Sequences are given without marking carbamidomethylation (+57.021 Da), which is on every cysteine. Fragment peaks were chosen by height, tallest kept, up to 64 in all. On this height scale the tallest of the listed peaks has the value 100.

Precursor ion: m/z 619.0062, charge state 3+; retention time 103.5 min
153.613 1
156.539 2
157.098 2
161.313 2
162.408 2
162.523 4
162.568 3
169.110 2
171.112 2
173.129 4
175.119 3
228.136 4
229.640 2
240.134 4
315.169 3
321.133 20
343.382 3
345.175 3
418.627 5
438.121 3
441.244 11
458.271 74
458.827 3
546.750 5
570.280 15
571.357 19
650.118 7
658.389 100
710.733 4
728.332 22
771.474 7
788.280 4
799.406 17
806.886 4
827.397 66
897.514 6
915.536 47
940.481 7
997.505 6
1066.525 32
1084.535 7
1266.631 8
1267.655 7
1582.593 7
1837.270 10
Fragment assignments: 175.119: y1 +R, 458.271: y4 +PVS, 229.640: y4^2, 571.357: y5 +I, 658.389: y6 +S, 771.474: y7 +L, 915.536: y9 +GS, 728.332: b6, 827.397: b7 +V, 940.481: b8 +L, 997.505: b9 +G, 1084.535: b10 +S, 441.244: y4-NH3, 897.514: y9-H2O, 1066.525: b10-H2O, 1266.631: b12-H2O, 799.406: a7, 171.112: int(LG), 228.136: int(VQ), 345.175: int(GSLS)
Possible identities: {"DNDRVQVLGSLSIPVSR": 0.99}
Monoisotopic mass: 1853.9959 Da
Precursor mass error: +0.5 ppm
Matched intensity: 78%
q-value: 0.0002
Measured neutral mass: 1853.997 Da
Order taken from the database: D1-Q6, P14-S16

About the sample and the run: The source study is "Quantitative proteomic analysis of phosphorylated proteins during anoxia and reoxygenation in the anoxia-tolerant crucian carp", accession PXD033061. Sample species: Carassius carassius. Recorded for this sample: material: brain; extract: phosphopeptides (TiO2 enrichment). The protein sample was treated with trypsin for digestion. Spectra from Q Exactive.